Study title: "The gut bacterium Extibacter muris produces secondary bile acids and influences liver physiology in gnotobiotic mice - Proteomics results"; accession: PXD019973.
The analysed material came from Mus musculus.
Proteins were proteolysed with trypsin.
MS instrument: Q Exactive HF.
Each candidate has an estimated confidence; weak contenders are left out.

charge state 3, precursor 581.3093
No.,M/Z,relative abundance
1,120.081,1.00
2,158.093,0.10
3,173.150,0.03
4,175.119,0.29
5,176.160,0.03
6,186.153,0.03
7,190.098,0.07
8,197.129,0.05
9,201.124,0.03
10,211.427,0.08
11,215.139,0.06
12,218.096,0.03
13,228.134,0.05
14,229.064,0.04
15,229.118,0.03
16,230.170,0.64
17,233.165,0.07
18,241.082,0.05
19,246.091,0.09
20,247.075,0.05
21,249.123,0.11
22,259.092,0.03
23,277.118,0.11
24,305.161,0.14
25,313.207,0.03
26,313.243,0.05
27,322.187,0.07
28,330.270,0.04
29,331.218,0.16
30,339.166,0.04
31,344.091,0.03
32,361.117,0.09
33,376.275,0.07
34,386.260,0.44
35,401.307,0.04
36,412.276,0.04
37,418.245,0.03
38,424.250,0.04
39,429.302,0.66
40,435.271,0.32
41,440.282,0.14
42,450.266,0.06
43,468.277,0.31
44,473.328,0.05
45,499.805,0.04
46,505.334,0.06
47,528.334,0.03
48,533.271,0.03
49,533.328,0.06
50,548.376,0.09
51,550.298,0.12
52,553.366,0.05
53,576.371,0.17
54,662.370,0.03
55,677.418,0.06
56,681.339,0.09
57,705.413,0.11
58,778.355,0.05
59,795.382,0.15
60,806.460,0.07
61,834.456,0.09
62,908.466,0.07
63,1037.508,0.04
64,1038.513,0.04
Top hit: AK(tmt)FEELNMDLFR (firm)
Chemical formula: C76[13C]4H125N18[15N]O22S | Monoisotopic mass: 1740.9072 Da | Mass error: -0.6 ppm | Bond coverage: 10 of 11 | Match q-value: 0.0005 | Protein: Endoplasmic reticulum chaperone BiP (Hspa5, P20029) | Species: Mus musculus
Peak labels:
- F immonium, 120.08
- y1-NH3, 158.09
- y1, 175.12
- int. DL-CO, 201.12
- int. NM-CO, 218.10
- int. LN, 228.13
- int. DL, 229.12
- cleaved tag, 230.17
- int. EE-H2O, 241.08
- int. NM, 246.09
- int. MD, 247.08
- int. FE-CO, 249.12
- int. EE, 259.09
- int. FE, 277.12
- y2-NH3, 305.16
- y2, 322.19
- int. NMD, 361.12
- a2, 401.31
- b2-NH3, 412.28
- y3-NH3, 418.25
- b2, 429.30
- y3, 435.27
- int. K(tmt)F, 505.33
- y4-NH3, 533.27
- a3, 548.38
- y4, 550.30
- b3, 576.37
- a4, 677.42
- y5, 681.34
- b4, 705.41
- y6-NH3, 778.36
- y6, 795.38
- a5, 806.46
- b5, 834.46
- y7, 908.47
- y8, 1037.51
- y8 13C, 1038.51